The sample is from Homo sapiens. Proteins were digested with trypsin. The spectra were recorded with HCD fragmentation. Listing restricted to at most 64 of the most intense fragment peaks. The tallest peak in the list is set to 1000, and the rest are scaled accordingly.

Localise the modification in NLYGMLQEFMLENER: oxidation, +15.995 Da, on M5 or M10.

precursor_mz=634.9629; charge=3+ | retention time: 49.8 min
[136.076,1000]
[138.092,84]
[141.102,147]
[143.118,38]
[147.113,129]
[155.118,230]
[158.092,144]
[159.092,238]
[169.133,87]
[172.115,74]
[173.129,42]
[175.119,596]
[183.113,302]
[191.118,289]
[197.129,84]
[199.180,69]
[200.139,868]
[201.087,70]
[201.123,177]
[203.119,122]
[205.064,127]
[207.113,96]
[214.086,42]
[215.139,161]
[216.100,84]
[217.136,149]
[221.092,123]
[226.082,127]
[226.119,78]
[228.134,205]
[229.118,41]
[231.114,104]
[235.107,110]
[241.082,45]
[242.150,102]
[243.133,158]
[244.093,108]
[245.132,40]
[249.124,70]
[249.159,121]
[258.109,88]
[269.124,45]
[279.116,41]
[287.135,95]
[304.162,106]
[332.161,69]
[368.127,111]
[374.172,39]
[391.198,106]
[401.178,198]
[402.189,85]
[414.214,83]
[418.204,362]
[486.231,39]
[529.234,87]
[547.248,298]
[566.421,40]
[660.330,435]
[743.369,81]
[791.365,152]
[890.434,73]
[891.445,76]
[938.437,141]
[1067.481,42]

The evidence from y6 at 791.365, y7 at 938.437 and y8 at 1067.481 fits M5 and not M10. It sits on M5: NLYGM(ox)LQEFMLENER.

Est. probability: 99%
Interpreted peaks:
immonium Y 136.076
y1-NH3 158.092
y1 175.119
a2 200.139
int. GM(ox) 205.064
int. LE-CO 215.139
int. EN-CO 216.100
int. ML-CO 217.136
int. YG 221.092
int. EN-H2O 226.082
b2 228.134
int. LQ 242.150
int. LE 243.133
int. EN 244.093
int. ML 245.132
int. QE 258.109
int. FM 279.116
y2-NH3 287.135
y2 304.162
int. YGM(ox) 368.127
b3-NH3 374.172
b3 391.198
y3-NH3 401.178
y3 418.204
y4-H2O 529.234
y4 547.248
y5 660.330
y6 791.365
y7 938.437
y8 1067.481